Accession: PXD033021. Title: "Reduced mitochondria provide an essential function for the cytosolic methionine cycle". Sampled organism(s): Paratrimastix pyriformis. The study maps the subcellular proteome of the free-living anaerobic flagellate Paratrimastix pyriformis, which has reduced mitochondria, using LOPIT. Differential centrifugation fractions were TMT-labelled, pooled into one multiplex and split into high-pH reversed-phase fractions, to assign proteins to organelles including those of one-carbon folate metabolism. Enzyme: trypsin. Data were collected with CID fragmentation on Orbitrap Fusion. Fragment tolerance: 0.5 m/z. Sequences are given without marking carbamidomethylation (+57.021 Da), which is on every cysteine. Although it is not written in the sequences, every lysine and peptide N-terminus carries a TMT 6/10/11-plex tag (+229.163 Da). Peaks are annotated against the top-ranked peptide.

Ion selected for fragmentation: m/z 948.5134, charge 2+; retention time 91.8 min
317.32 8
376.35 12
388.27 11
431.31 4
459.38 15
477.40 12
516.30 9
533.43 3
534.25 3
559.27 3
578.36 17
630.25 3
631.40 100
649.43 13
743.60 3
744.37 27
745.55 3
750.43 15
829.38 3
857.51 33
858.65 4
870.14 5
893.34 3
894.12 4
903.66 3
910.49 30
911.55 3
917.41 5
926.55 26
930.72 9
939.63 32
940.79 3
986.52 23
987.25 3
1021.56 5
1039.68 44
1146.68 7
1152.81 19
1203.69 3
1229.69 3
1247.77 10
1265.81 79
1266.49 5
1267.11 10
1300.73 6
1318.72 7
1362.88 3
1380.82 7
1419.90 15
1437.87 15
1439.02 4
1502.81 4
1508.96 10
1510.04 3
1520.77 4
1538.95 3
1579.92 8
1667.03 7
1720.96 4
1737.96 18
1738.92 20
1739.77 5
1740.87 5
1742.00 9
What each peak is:
317.32: b(1)
376.35: y(1)
388.27: b(2)
431.31: a(3)
459.38: b(3)
477.40: y(2)
516.30: b(4)
578.36: y(3)
631.40: b(5)
649.43: y(4)
744.37: b(6)
745.55: b(6) isotope
750.43: y(5)
857.51: b(7)
858.65: b(7) isotope
910.49: y(6)
911.55: y(6) isotope
939.63: prec-H2O^2
986.52: b(8)
1021.56: y(7)-H2O
1039.68: y(7)
1146.68: b(9)
1152.81: y(8)
1229.69: b(10)-H2O
1247.77: b(10)
1265.81: y(9)
1300.73: b(11)-H2O
1318.72: b(11)
1362.88: y(10)-H2O
1380.82: y(10)
1419.90: b(12) or y(11)-H2O
1437.87: y(11)
1439.02: y(11) isotope
1502.81: b(13)-H2O
1508.96: y(12)
1510.04: y(12) isotope
1520.77: b(13)
1579.92: y(13)
Sequence: SAAGDLIECTATTK - near certain, 99%
Mods: only the fixed ones
Molecular formula: C74[13C]8H140N18[15N]2O28S
Precursor error: +2.5 ppm
Intensity explained: 79%
Order not shown by the fragments: none